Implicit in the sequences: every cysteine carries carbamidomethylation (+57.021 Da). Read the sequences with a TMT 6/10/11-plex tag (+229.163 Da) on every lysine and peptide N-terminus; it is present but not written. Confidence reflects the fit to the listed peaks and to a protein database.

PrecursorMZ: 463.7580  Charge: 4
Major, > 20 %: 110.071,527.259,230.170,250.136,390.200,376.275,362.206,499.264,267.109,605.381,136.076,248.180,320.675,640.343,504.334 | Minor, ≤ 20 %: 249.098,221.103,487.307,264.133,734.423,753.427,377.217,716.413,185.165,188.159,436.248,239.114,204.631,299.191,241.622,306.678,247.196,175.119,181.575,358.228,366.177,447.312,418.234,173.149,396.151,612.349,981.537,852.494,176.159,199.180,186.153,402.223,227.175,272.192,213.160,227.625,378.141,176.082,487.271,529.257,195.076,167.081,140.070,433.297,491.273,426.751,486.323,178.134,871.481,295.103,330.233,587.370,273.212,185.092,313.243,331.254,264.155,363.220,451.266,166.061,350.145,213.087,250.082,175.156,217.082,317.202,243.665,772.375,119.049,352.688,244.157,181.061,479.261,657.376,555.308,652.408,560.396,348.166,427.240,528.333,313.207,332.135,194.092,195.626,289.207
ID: CHLLVEHETQK, very strong
Modified residues: only the fixed ones | Chemical formula: C75[13C]8H136N20[15N]2O23S | Calculated mass: 1851.0078 Da | Mass error: -2.7 ppm | Bond coverage: 10 of 10 | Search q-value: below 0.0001 | Precursor neutral mass: 1851.003 Da | Residues whose order the peaks leave open: none
Peak identities: 110.07 H immonium; 185.17 internal LV-CO; 199.18 internal LL-CO; 213.16 internal LV; 227.18 internal LL; 230.17 cleaved tag; 239.11 internal EH-CO; 244.16 y2-NH3 2+; 249.10 internal EH-H2O; 264.13 b2 2+; 267.11 internal EH; 320.68 b3 2+; 348.17 internal VEH-H2O; 362.21 a1; 366.18 internal VEH; 376.28 y1; 377.22 b4 2+; 378.14 internal EHE-H2O; 390.20 b1; 396.15 internal EHE; 426.75 b5 2+; 427.24 y5-H2O 2+; 436.25 y5 2+; 479.26 internal LVEH; 486.32 y2-H2O; 487.31 y2-NH3; 491.27 b6 2+; 499.26 a2; 504.33 y2; 527.26 b2; 587.37 y3-H2O; 605.38 y3; 612.35 a3; 640.34 b3; 716.41 y4-H2O; 734.42 y4; 753.43 b4; 852.49 b5; 871.48 y5; 981.54 b6

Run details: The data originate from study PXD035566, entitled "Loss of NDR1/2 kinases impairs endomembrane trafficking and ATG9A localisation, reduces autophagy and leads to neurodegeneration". The specimen is from Mus musculus. Hippocampus lysis, trypsin digestion, TMT 10-plex labelling, pooling, C18 cleanup, sequential TiO2/Fe-NTA phosphoenrichment (flow-through for total proteome), high-pH reversed-phase fractionation; DDA on Orbitrap Eclipse with HCD MS2 or SPS MS3. enzyme=trypsin. Data were collected with HCD fragmentation on Orbitrap Eclipse.